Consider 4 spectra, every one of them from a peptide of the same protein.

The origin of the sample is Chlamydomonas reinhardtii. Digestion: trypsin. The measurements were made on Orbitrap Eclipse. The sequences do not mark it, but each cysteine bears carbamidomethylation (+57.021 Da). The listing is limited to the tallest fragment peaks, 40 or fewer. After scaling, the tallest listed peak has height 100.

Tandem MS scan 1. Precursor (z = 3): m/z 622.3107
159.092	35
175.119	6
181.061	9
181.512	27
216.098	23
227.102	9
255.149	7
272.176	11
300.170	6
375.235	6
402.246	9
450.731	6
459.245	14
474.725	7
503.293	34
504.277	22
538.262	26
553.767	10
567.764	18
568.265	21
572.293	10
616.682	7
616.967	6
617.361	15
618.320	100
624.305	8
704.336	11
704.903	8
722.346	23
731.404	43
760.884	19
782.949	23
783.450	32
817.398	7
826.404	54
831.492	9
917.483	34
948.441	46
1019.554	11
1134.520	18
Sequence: VTAHEPSPEWLDTLNR - 0.99
Marked peaks: 159.092 (immonium W), 175.119 (y1), 227.102 (int. EP), 272.176 (int. WL-CO), 300.170 (int. WL), 402.246 (y3), 450.731 (y7-NH3^2), 459.245 (y7^2), 474.725 (b9^2), 503.293 (y4), 538.262 (b5), 567.764 (b10^2), 568.265 (b10^2 iso1), 572.293 (y9^2), 618.320 (y5), 624.305 (b11^2), 704.336 (b7-H2O), 722.346 (b7), 731.404 (y6), 917.483 (y7), 948.441 (b9), 1134.520 (b10)

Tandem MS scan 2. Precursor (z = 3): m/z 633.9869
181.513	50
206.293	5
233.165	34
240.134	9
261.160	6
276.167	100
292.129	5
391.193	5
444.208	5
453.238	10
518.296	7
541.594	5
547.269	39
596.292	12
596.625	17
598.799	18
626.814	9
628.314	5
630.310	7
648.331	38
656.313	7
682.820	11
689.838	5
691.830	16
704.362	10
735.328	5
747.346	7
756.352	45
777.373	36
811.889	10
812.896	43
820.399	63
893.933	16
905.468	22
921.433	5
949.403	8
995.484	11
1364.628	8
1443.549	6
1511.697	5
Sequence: LFKEADYQKEGSLDTR - 0.99
Marked peaks: 233.165 (a2), 261.160 (b2), 276.167 (y2), 292.129 (int. YQ), 391.193 (y3), 444.208 (int. KEAD), 453.238 (y8^2), 518.296 (b4), 547.269 (y14^3), 596.292 (y15^3), 596.625 (y15^3 iso1), 598.799 (y10^2), 626.814 (b10^2), 628.314 (parent-NH3^3), 648.331 (y6), 656.313 (y11^2), 682.820 (y12-H2O^2), 689.838 (b12-H2O^2), 691.830 (y12^2), 704.362 (b6), 747.346 (y13-H2O^2), 756.352 (y13^2), 777.373 (y7), 811.889 (y14-NH3^2), 812.896 (b14^2), 820.399 (y14^2), 893.933 (y15^2), 905.468 (y8), 995.484 (b8), 1511.697 (y13)

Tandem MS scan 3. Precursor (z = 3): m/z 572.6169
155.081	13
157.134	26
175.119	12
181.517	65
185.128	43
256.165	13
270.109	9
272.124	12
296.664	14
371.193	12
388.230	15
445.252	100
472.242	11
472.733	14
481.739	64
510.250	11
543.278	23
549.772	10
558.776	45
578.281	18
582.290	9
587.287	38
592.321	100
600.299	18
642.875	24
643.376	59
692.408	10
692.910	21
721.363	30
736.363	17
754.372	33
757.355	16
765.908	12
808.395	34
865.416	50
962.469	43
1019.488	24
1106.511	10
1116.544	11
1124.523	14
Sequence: LAADTAGPGPGSEFGGGVR - 0.99
Marked peaks: 155.081 (int. GP), 157.134 (a2), 175.119 (y1), 185.128 (b2), 256.165 (b3), 296.664 (y6^2), 371.193 (b4), 388.230 (y4), 445.252 (y5), 472.242 (b5), 472.733 (y10-H2O^2), 481.739 (y10^2), 510.250 (y11^2), 543.278 (b6), 549.772 (y12-H2O^2), 558.776 (y12^2), 578.281 (y13-H2O^2), 582.290 (b7-H2O), 587.287 (y13^2), 592.321 (y6), 600.299 (b7), 721.363 (y7), 736.363 (b9-H2O), 754.372 (b9), 757.355 (y17-H2O^2), 808.395 (y8), 865.416 (y9), 962.469 (y10), 1019.488 (y11), 1106.511 (b13-H2O), 1116.544 (y12), 1124.523 (b13)

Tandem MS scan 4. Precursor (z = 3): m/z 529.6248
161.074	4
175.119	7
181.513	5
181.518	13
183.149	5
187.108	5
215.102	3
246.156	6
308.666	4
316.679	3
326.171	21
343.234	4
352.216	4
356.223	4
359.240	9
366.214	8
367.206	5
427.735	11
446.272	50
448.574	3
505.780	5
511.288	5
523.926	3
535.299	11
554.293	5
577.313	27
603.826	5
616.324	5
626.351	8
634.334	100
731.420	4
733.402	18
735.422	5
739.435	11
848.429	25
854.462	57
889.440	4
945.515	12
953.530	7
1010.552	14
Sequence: KTLGEPLDVGMSLAR - 0.99
Marked peaks: 175.119 (y1), 187.108 (int. DV-CO), 215.102 (int. DV), 246.156 (y2), 308.666 (y6-H2O^2), 326.171 (int. PLD), 343.234 (b3), 359.240 (y3), 367.206 (y7^2), 427.735 (b8^2), 446.272 (y4), 505.780 (b10^2), 511.288 (b5-H2O), 577.313 (y5), 616.324 (y6-H2O), 626.351 (b6), 634.334 (y6), 733.402 (y7), 739.435 (b7), 848.429 (y8), 854.462 (b8), 953.530 (b9), 1010.552 (b10)

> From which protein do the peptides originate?
Flagellar associated protein (CHLRE_06g297200v5, A0A2K3DQN7).

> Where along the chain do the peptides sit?
LFKEADYQKEGSLDTR (85-100), VTAHEPSPEWLDTLNR (186-201), LAADTAGPGPGSEFGGGVR (298-316), KTLGEPLDVGMSLAR (380-394).

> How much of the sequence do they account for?
Coverage by residue: 66 of 446 (15%).